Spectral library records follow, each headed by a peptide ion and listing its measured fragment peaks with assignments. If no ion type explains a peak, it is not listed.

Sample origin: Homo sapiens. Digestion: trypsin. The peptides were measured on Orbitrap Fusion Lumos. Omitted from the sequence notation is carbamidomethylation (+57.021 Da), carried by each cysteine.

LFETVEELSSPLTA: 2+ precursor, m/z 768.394
- 157.097 ; intensité 15 (int SP-CO)
- 167.081 ; intensité 15 (int SP-H2O)
- 173.091 ; intensité 18 (y2-H2O)
- 173.128 ; intensité 9 (int TV-CO)
- 183.113 ; intensité 11 (int TV-H2O)
- 183.149 ; intensité 45 (int PL-CO)
- 185.091 ; intensité 29 (int SP)
- 191.102 ; intensité 100 (y2)
- 201.123 ; intensité 17 (int TV)
- 211.143 ; intensité 47 (int PL)
- 215.139 ; intensité 15 (int LT)
- 229.117 ; intensité 21 (int VE)
- 233.164 ; intensité 59 (a2)
- 261.160 ; intensité 50 (b2)
- 277.116 ; intensité 11 (int FE)
- 286.178 ; intensité 12 (y3-H2O)
- 294.179 ; intensité 12 (int PLT-H2O)
- 298.177 ; intensité 14 (int SPL)
- 312.156 ; intensité 12 (int ETV-H2O)
- 312.192 ; intensité 42 (int PLT)
- 330.166 ; intensité 14 (int ETV)
- 358.162 ; intensité 10 (int VEE)
- 360.154 ; intensité 12 (int FET-H2O)
- 372.176 ; intensité 13 (int EEL)
- 378.166 ; intensité 10 (int FET)
- 383.229 ; intensité 43 (y4-H2O)
- 390.203 ; intensité 23 (b3)
- 401.239 ; intensité 54 (y4)
- 473.240 ; intensité 26 (b4-H2O)
- 488.272 ; intensité 15 (y5)
- 491.247 ; intensité 13 (b4)
- 572.298 ; intensité 15 (b5-H2O)
- 701.344 ; intensité 20 (b6-H2O)
- 719.364 ; intensité 10 (b6)
- 830.388 ; intensité 15 (b7-H2O)
- 848.408 ; intensité 35 (b7)
- 943.472 ; intensité 15 (b8-H2O)
- 961.485 ; intensité 13 (b8)
Probability: 0.99

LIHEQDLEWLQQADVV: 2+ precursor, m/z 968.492
- 159.091 ; intensité 24 (immonium W)
- 217.156 ; intensité 9 (y2)
- 242.150 ; intensité 14 (int LQ)
- 257.123 ; intensité 13 (int QQ)
- 315.129 ; intensité 21 (int QAD)
- 364.233 ; intensité 11 (b3)
- 443.191 ; intensité 15 (int QQAD)
- 641.316 ; intensité 8 (y6-H2O)
- 736.363 ; intensité 24 (b6)
- 821.451 ; intensité 10 (a7)
- 849.449 ; intensité 27 (b7)
- 950.491 ; intensité 11 (a8)
- 978.488 ; intensité 100 (b8)
- 1164.566 ; intensité 67 (b9)
- 1277.651 ; intensité 48 (b10)
- 1405.701 ; intensité 22 (b11)
Probability: 0.99